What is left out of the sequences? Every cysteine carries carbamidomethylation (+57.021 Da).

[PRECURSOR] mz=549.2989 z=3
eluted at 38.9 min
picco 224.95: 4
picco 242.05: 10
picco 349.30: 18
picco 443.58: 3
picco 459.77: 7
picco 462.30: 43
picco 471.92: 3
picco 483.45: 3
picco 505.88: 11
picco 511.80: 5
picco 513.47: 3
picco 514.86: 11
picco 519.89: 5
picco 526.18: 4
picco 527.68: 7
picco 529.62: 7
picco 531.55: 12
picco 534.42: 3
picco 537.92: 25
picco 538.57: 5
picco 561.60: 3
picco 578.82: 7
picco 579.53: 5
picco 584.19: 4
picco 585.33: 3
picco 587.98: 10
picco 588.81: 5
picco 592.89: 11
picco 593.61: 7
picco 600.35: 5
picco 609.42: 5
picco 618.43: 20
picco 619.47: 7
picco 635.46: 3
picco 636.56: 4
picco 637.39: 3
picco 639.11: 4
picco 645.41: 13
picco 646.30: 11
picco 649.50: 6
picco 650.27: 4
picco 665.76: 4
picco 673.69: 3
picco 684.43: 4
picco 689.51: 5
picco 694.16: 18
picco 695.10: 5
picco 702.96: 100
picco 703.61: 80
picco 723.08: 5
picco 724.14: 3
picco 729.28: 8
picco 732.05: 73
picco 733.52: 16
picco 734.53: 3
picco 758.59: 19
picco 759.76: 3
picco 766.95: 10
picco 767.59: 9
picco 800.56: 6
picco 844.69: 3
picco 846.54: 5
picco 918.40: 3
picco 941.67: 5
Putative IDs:
* LQDDISKLDGVISSR [confident, 99%]
PTMs: none | Share of listed intensity explained: 46% | Bonds covered: 10 of 14 | Precursor neutral mass: 1644.875 Da | Order taken from the database: S6-K7, G10-V11, S13-R15
Peak annotations: 702.96 is y13²⁺, 462.30 is y4, 618.43 is y6, 349.30 is y3, 694.16 is y13-H2O²⁺, 733.52 is y7, 645.41 is y12²⁺, 531.55 is y10²⁺, 592.89 is b11²⁺, 514.86 is b9²⁺, 505.88 is b9-H2O²⁺ or y14-H2O³⁺, 587.98 is y11²⁺, 242.05 is b2, 766.95 is y14²⁺, 619.47 is y6 13C, 649.50 is b12²⁺, 800.56 is b7, 846.54 is y8, 734.53 is y7 13C

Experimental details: The study examines how salt (NaCl) concentration in the growth medium affects squalene metabolism in the thraustochytrid Thraustochytrium sp. ATCC 26185. Cells grown at 0 and 5 g/L NaCl were harvested at the point of highest specific squalene productivity and compared by fractionated proteomics. The sample: organism: Thraustochytrium sp; strain: ATCC 26185; material: cells; treatment: NaCl 0 g/L. Proteins were subjected to digestion with trypsin. Fragmentation | CID. MS2 resolution: low (0.5 m/z tolerance).